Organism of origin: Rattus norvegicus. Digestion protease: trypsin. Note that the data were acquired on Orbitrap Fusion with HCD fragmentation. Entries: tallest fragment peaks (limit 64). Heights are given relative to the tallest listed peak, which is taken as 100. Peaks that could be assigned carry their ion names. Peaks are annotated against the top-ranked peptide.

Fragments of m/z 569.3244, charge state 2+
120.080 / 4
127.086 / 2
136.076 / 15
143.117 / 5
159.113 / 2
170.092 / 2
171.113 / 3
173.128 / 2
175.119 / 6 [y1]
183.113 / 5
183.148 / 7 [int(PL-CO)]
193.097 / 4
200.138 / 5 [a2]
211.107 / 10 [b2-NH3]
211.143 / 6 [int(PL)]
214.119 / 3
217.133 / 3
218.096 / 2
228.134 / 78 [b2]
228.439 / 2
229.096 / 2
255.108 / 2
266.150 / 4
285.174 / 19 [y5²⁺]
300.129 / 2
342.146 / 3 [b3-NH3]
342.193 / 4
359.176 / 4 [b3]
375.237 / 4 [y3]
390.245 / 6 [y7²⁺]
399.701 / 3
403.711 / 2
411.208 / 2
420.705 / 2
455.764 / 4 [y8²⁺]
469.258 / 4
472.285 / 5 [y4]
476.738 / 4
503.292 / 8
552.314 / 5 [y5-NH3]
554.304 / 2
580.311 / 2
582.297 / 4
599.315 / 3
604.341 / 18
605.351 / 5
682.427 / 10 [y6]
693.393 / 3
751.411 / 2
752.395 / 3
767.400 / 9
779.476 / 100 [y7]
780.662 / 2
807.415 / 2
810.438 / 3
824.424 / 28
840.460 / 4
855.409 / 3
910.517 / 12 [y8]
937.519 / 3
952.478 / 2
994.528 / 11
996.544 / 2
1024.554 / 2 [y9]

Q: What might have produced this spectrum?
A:
1. LNMPLPPISR (confidence 0.99)

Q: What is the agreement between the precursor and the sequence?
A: Since the calculated m/z is 569.3261, the error works out to -2.9 ppm.

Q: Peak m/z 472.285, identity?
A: m/z 472.285 is identified as y4, representing the last 4 residues (PISR), charge 1+.

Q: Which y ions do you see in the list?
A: y1, y3, y4, y5, y6, y7, y8 and y9.